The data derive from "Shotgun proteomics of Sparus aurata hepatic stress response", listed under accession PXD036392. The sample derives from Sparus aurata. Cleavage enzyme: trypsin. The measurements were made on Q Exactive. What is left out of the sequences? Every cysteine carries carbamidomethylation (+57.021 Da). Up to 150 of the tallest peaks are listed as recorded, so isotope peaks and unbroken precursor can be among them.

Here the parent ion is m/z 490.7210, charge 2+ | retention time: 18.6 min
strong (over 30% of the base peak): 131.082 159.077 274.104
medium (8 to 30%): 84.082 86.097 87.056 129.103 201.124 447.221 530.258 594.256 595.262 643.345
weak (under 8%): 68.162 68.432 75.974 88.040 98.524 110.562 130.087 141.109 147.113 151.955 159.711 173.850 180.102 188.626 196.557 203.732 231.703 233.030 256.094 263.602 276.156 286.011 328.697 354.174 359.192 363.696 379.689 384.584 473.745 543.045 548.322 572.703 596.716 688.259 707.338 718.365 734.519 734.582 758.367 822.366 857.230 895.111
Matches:
#1 SADIM(ox)GNEK - 99%
Modified residues: oxidation on M5
Error: -0.6 ppm
Explained intensity: 70%
Cleavages seen: 6 of 8
Species: Sparus aurata
Measured neutral mass: 979.427 Da
Matched peaks:
ion	m/z
y1	147.113
y2	276.156
y4	447.221
y5	594.256
y6	707.338
y6^2	354.174
y7	822.366
b2	159.077
b3	274.104
y1-H2O	129.103
y1-NH3	130.087
y5-CH4SO	530.258
y6-CH4SO	643.345
y7-CH4SO	758.367
b3-H2O	256.094
b7-NH3	688.259
a2	131.082
immonium K-NH3	84.082
immonium L/I	86.097
immonium N	87.056
immonium D	88.040
y5 M+1	595.262